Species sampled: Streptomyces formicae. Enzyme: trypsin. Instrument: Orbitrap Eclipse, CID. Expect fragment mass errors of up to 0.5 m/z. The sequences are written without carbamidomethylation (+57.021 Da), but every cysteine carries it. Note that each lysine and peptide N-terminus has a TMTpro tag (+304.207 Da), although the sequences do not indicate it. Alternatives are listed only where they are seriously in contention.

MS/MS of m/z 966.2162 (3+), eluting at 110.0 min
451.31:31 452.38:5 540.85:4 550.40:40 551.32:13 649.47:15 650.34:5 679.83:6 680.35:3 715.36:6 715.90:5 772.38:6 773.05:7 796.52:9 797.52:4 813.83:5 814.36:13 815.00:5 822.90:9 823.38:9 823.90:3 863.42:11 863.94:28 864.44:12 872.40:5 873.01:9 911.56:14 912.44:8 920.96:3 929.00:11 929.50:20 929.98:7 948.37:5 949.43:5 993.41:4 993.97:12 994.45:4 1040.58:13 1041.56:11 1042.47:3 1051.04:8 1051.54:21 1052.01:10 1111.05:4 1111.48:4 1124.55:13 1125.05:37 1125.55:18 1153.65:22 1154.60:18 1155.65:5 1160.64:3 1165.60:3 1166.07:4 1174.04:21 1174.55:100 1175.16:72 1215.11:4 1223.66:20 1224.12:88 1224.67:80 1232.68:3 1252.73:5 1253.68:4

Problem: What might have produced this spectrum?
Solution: IHELAETFLANTVIEDFVVK
Probability: 99%
Not ruled out: none

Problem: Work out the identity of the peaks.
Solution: 451.31 -> y1, 452.38 -> y1 13C, 550.40 -> y2, 551.32 -> y2 13C, 649.47 -> y3, 650.34 -> y3 13C, 715.36 -> b10^2, 772.38 -> b11^2, 796.52 -> y4, 822.90 -> b12^2, 863.94 -> b13-17^2 or b13-18^2, 872.40 -> b13^2, 911.56 -> y5, 912.44 -> y5 13C, 929.50 -> b14^2, 993.97 -> b15^2, 1040.58 -> y6, 1041.56 -> y6 13C, 1051.54 -> b16^2, 1125.05 -> b17^2, 1153.65 -> y7, 1154.60 -> y7 13C, 1174.55 -> b18^2, 1224.12 -> b19^2, 1252.73 -> y8, 1253.68 -> y8 13C

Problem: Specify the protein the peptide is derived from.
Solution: Phosphoribosylformylglycinamidine synthase subunit PurS (purS, A0A291QBR4), residues 59 to 78.

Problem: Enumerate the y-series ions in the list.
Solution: y1, y2, y3, y4, y5, y6, y7 and y8.

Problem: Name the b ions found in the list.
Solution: b10, b11, b12, b13, b14, b15, b16, b17, b18 and b19.

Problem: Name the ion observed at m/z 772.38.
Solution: The peak at m/z 772.38 comes from b11^2, that is, the first 11 residues (IHELAETFLAN), charge 2+.